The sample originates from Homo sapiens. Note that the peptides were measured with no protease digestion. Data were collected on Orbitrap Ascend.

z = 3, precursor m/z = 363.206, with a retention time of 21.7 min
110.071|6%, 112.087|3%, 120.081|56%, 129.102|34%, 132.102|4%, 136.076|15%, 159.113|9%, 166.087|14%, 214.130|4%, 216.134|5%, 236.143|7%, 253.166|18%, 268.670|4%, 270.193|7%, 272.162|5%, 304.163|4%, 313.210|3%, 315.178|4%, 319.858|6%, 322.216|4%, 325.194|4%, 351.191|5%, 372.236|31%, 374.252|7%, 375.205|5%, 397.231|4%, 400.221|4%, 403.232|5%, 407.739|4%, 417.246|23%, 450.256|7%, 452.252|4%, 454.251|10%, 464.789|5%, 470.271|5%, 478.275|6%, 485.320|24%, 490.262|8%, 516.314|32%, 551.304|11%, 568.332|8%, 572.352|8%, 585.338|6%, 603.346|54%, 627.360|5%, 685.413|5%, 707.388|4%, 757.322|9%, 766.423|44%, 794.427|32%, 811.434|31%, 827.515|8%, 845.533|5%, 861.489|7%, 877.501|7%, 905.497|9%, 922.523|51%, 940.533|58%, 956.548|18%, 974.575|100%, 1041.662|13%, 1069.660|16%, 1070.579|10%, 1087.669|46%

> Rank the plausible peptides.
RSARPPEKF (near certain)

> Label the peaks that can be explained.
120.081: imm F
922.523: b8
794.427: b7
166.087: y1
551.304: b5-NH3
454.251: b4-NH3
905.497: b8-NH3
568.332: b5
236.143: b4 2+
315.178: b3
452.252: PPEK internal
112.087: imm R-NH3
Likely also present: IRSKSVREL/3 at m/z 363.22, with y1 132.102, b2 270.193, y3 417.246, b4 485.320, y4 516.314, b5 572.352, y5 603.346, y8 974.575